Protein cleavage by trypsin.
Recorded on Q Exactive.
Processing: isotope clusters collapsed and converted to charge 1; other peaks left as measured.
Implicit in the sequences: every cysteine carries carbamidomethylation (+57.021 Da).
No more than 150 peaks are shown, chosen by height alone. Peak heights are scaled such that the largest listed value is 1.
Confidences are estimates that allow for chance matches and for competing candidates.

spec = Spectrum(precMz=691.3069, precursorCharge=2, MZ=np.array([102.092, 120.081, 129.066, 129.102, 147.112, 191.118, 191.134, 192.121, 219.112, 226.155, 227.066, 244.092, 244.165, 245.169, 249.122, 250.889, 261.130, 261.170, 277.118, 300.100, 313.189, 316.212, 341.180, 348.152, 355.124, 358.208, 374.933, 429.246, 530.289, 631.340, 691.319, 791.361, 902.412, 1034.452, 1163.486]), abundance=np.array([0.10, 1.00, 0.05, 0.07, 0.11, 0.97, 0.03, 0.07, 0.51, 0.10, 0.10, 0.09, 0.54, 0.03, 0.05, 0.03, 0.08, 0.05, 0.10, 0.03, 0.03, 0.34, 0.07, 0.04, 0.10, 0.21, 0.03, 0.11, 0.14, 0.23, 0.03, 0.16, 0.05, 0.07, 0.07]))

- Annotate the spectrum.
  120.08 F immonium, 129.10 y1-18, 147.11 y1, 191.12 a2, 192.12 a2 M+1, 219.11 b2, 226.16 y2-18, 244.09 int(DQ), 244.17 y2, 245.17 y2 M+1, 249.12 int(FE-28), 277.12 int(FE), 341.18 y3-17, 348.15 b3, 358.21 y3, 429.25 y4, 530.29 y5, 631.34 y6, 791.36 y7, 902.41 y8-17, 1034.45 y9, 1163.49 y10

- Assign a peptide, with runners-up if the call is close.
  {"AFEDQCTTANPK": 0.99}

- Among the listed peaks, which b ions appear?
  b2 and b3.

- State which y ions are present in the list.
  y1, y2, y3, y4, y5, y6, y7, y9 and y10.